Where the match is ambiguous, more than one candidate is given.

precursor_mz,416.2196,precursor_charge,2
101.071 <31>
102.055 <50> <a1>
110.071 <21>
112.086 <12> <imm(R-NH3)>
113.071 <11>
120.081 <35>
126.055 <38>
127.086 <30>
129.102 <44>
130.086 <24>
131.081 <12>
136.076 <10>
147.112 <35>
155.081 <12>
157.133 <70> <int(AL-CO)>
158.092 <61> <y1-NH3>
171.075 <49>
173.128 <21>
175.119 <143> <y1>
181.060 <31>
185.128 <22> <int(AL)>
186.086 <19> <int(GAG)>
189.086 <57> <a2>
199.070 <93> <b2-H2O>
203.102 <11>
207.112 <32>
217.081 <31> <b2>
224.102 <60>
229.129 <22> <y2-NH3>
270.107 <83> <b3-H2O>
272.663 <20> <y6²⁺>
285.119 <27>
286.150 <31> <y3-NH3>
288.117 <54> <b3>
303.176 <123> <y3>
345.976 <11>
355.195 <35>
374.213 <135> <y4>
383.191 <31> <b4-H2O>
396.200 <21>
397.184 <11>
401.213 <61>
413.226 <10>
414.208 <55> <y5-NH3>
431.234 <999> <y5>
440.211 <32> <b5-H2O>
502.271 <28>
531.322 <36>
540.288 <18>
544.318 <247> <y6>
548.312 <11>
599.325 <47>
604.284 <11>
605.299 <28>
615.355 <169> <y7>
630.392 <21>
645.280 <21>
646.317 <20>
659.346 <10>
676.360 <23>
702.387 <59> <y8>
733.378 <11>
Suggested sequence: ESALGAGAR (confidence 0.99)
Modified residues: none | Molecular formula: C33H58N12O13 | Monoisotopic mass: 830.4246 Da | Backbone bonds with an ion: 7 of 8 | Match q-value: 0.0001 | Source protein: Cell shape-determining protein MreB (mreB, H9L4S9) | Species: Vibrio cholerae | Observed mass: 830.425 Da

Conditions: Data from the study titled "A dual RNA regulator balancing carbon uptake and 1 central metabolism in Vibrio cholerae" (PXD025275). The analysed material came from Vibrio cholerae O1 biovar El Tor str. N16961. Co-immunoprecipitation proteomics to identify proteins binding the small protein VcdP in Vibrio cholerae. Wild-type cells carrying an empty vector control or a SPA-tagged VcdP over-expression plasmid were pulled down with anti-FLAG antibody, in three replicates each. Recorded for this sample: material: cell lysate immunoprecipitate; genotype: wild type with empty vector control; treatment: anti-FLAG pull-down; medium: LB; time: mid-log phase. Digestion was done with trypsin. The measurements used Q Exactive Plus as the mass spectrometer and HCD for fragmentation.